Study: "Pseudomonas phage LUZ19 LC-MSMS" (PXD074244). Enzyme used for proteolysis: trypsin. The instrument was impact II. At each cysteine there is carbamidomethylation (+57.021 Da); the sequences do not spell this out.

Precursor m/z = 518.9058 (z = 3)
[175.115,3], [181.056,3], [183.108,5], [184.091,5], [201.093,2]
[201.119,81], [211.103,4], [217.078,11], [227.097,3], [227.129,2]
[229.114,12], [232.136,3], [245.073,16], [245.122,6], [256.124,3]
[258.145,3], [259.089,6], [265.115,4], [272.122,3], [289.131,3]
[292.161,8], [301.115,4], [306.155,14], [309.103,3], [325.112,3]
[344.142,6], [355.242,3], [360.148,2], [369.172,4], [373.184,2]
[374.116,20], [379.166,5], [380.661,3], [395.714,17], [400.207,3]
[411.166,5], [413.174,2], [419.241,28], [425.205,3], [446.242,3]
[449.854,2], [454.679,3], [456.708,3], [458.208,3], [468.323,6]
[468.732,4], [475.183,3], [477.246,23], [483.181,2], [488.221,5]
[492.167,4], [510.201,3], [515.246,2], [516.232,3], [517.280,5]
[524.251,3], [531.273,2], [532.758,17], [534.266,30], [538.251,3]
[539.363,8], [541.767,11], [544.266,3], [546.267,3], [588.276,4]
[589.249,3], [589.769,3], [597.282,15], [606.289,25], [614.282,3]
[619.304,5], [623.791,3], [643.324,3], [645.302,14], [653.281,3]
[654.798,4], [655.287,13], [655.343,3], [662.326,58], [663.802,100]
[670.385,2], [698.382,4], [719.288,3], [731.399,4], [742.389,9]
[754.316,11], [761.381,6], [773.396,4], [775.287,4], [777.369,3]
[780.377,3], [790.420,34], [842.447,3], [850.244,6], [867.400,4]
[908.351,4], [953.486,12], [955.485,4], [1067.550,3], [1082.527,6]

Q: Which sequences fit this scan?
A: DLDEEYKQDLMR (confident)

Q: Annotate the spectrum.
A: y10^2+ (663.802); y5 (662.326); y6 (790.420); y4 (534.266); y3 (419.241); y9^2+ (606.289); y7^2+ (477.246); int. DEE (374.116); y8-H2O^2+ (532.758); y6^2+ (395.714); y9-H2O^2+ (597.282); y2 (306.155); y5-NH3 (645.302); y10-NH3^2+ (655.287); y7 (953.486); b2 (229.114); y8^2+ (541.767); int. EE (259.089); b3 (344.142); y8 (1082.527); y6-NH3 (773.396); y7-NH3^2+ (468.732); y10-H2O^2+ (654.798); y2-NH3 (289.131)